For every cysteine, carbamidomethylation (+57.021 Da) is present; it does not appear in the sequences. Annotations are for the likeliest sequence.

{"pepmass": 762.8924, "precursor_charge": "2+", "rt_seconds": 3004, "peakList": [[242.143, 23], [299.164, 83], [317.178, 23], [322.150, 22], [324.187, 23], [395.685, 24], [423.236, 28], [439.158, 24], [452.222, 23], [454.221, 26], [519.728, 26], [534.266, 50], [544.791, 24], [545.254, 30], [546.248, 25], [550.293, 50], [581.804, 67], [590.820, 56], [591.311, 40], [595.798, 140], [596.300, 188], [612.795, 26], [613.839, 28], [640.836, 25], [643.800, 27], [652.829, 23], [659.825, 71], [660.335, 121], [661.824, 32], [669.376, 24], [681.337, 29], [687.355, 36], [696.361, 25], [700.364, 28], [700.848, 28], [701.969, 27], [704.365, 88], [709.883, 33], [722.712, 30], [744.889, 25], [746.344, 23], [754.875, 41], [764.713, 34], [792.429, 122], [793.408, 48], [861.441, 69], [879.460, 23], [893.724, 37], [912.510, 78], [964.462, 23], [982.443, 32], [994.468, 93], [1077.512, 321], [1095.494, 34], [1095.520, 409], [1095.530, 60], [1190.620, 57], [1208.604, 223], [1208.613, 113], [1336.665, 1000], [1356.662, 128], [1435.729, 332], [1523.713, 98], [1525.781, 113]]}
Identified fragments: [(317.178, "y3 +QVA"), (550.293, "b5"), (792.429, "b7 +EL"), (879.460, "b8 +S"), (994.468, "b9 +D"), (1095.530, "b10 +T"), (1208.613, "b11 +I"), (1336.665, "b12 +Q"), (1435.729, "b13 +V"), (661.824, "y12-H2O++"), (861.441, "b8-H2O"), (1077.512, "b10-H2O"), (1190.620, "b11-H2O"), (595.798, "b11-H2O++"), (659.825, "b12-H2O++"), (660.335, "b12-NH3++"), (596.300, "b11-H2O++ iso1")]
Leading candidate: LAEHVELSDTIQVA
Conf.: 99%
Theoretical neutral mass: 1523.7831 Da | Intensity explained: 54% | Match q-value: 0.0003 | Protein match: Chymotrypsin-C (CTRC, Q99895) | Location: 127-140 | Taxon: Homo sapiens | Measured neutral mass: 1523.770 Da | Residues whose order the peaks leave open: L1-V5, E6-L7

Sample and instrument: Proteolysis was carried out with trypsin.